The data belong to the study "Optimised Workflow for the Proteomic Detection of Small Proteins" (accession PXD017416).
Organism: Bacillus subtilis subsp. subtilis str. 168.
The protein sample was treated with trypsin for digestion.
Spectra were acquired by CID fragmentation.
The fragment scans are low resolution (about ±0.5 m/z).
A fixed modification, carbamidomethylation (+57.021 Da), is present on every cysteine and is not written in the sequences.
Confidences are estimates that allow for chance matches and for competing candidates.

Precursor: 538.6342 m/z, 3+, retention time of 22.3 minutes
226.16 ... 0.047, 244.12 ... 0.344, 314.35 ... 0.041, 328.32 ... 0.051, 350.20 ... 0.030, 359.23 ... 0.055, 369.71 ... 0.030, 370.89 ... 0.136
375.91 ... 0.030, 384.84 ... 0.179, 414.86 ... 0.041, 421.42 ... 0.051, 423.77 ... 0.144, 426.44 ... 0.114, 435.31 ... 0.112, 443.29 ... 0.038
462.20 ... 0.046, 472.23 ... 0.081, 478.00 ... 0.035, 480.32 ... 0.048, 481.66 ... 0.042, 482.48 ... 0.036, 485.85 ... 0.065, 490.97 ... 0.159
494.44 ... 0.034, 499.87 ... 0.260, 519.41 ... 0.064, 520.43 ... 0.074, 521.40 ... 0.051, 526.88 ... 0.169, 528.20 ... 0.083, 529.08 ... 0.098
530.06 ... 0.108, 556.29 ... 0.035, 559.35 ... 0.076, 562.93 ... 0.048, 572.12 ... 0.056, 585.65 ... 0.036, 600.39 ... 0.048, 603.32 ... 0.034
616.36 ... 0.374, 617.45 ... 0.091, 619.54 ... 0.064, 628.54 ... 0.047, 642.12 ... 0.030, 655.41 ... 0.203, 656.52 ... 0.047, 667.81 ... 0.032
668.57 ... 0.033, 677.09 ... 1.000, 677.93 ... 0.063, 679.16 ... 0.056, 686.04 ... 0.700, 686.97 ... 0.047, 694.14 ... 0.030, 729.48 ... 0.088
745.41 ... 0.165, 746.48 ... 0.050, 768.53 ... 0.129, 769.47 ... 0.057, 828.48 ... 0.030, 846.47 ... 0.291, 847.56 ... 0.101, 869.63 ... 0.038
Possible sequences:
1. ITRGQVLTEGSIDPK	very high, 99%
PTMs: none; Chemical formula: C69H120N20O24; Calculated mass: 1612.8784 Da; Precursor mass error: +1.4 ppm; Bond coverage: 9 of 14; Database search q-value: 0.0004; From protein: DNA-directed RNA polymerase subunit beta' (rpoC, P37871); Protein's organism: Bacillus subtilis
Ion assignments:
b13-H2O++: 677.09
b13++: 686.04
y6+: 616.36
y2+: 244.12
y8+: 846.47
b9++: 499.87
b6+: 655.41
b7++: 384.84
y7+: 745.41
b9-H2O++: 490.97
y8++: 423.77
b7+: 768.53
b8-H2O++: 426.44
b8++: 435.31
y10++: 530.06
y8+ 13C: 847.56
y6+ 13C: 617.45
b10++: 528.20
y4+: 472.23
y5+: 559.35
b7+ 13C: 769.47
y3+: 359.23
y7+ 13C: 746.48
y9++: 480.32
b6+ 13C: 656.52
y2-H2O+: 226.16
b8+: 869.63
b5+: 556.29